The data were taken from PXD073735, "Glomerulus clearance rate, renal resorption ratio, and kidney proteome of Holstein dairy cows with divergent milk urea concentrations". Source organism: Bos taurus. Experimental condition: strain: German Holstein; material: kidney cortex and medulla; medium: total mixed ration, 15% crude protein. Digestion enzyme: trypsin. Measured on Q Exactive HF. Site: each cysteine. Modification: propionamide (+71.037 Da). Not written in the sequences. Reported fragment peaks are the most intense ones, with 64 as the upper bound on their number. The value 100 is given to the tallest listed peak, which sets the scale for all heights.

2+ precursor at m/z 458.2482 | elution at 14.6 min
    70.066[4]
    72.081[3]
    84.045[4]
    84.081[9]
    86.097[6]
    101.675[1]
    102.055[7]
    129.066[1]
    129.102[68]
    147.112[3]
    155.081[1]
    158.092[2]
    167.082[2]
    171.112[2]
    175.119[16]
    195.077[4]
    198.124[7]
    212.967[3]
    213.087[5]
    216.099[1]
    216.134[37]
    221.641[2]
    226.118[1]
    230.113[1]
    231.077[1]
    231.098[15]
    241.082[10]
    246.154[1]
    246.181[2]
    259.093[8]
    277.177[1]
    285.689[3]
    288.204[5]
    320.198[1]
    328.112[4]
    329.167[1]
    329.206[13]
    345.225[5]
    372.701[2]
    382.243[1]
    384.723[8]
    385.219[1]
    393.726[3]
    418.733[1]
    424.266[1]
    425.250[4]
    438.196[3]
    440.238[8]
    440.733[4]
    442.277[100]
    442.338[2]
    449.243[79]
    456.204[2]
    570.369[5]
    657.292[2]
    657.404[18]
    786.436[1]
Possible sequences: {"EESKPGLR": 0.99}
Molecular formula: C38H66N12O14 | Bond coverage: 7 of 7 | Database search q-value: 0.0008 | From protein: Ribonuclease inhibitor (RNH1, A0AAA9SSX1) | Protein positions: 520-527 | Species: Bos taurus | Neutral mass: 914.482 Da | Order taken from the database: none
Annotated peaks: 175.12 [y1], 288.20 [y2], 345.23 [y3], 442.28 [y4], 221.64 [y4²⁺], 570.37 [y5], 285.69 [y5²⁺], 657.40 [y6], 329.21 [y6²⁺], 786.44 [y7], 393.73 [y7²⁺], 259.09 [b2], 158.09 [y1-NH3], 424.27 [y4-H2O], 425.25 [y4-NH3], 277.18 [y5-NH3²⁺], 320.20 [y6-H2O²⁺], 384.72 [y7-H2O²⁺], 385.22 [y7-NH3²⁺], 241.08 [b2-H2O], 328.11 [b3-H2O], 456.20 [b4-H2O], 102.06 [a1], 231.10 [a2], 449.24 [precursor-H2O²⁺], 155.08 [internal-PG], 171.11 [internal-GL], 198.12 [internal-SK-H2O], 216.13 [internal-SK], 70.07 [imm(P)], 84.05 [imm(E-H2O)], 84.08 [imm(K-NH3)], 86.10 [imm(L/I)]